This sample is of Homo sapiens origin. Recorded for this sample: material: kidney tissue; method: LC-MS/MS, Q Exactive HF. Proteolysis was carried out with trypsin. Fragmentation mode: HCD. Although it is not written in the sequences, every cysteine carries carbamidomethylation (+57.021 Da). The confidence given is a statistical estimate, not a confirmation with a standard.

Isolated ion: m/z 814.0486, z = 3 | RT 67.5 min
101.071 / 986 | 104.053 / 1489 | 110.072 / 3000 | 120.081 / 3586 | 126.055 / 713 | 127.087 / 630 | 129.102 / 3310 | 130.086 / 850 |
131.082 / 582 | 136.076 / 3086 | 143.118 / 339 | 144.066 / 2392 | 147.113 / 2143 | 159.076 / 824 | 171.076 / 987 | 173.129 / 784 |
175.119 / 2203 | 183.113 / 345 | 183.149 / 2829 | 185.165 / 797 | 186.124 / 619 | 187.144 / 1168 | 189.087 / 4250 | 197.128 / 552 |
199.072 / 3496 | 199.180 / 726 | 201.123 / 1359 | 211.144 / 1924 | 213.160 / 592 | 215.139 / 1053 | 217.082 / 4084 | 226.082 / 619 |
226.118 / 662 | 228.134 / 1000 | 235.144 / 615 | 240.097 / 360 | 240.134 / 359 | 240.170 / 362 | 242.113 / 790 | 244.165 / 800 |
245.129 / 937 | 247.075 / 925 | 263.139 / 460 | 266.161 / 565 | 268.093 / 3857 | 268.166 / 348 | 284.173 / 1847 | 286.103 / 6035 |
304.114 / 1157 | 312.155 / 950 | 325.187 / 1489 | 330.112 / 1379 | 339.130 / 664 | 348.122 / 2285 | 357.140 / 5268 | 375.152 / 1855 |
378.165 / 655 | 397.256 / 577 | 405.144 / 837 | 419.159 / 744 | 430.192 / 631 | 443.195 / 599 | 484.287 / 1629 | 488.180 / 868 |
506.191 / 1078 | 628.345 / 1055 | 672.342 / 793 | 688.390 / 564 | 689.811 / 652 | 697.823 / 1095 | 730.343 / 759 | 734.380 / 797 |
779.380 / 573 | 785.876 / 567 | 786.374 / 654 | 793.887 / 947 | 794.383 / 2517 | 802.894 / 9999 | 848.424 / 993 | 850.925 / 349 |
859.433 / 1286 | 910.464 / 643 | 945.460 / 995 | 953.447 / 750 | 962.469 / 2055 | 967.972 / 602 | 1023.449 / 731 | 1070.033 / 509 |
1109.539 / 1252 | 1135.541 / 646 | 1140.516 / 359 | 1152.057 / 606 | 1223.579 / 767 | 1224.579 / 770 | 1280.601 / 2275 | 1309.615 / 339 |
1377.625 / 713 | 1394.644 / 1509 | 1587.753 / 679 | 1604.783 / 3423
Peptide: DTSAMDTLPLNGNFNNSYSLHK isolated at M+1
Probability: 90%
PTMs: none; Elemental formula: C104H159N29O37S; Bonds covered: 17 of 21; Species: Homo sapiens; Precursor neutral mass: 2439.124 Da (M+1 peak); Residues whose order the peaks leave open: D1-T2, D6-T7, P9-L10, S17-Y18
Matched peaks: immonium M at 104.053 | immonium H at 110.072 | immonium F at 120.081 | y1-H2O at 129.102 | y1-NH3 at 130.086 | int(SA-CO) at 131.082 | immonium Y at 136.076 | y1 at 147.113 | int(SA) at 159.076 | int(SL-CO) at 173.129 | int(SL-H2O) at 183.113 | int(LP-CO) at 183.149 | int(TL-CO) at 187.144 | a2 at 189.087 | int(TL-H2O) at 197.128 | b2-H2O at 199.072 | int(SL) at 201.123 | int(LP) at 211.144 | int(TL) at 215.139 | b2 at 217.082 | int(LN) at 228.134 | int(MD) at 247.075 | y2-H2O at 266.161 | y2 at 284.173 | b3-H2O at 286.103 | b3 at 304.114 | int(PLN) at 325.187 | int(MDT-H2O) at 330.112 | int(MDT) at 348.122 | b4-H2O at 357.140 | b4 at 375.152 | y3 at 397.256 | int(SAMD) at 405.144 | int(AMDT) at 419.159 | y4 at 484.287 | b5-H2O at 488.180 | b5 at 506.191 | y12 2+ at 697.823 | y6 at 734.380 | y14-H2O 2+ at 793.887 | y14-NH3 2+ at 794.383 | y14 2+ at 802.894 | y7 at 848.424 | y15-NH3 2+ at 850.925 | y15 2+ at 859.433 | y8 at 962.469 | y9 at 1109.539 | y10 at 1223.579 | y10 isotope at 1224.579 | y11 at 1280.601 | y12-NH3 at 1377.625 | y12 at 1394.644 | y14-NH3 at 1587.753 | y14 at 1604.783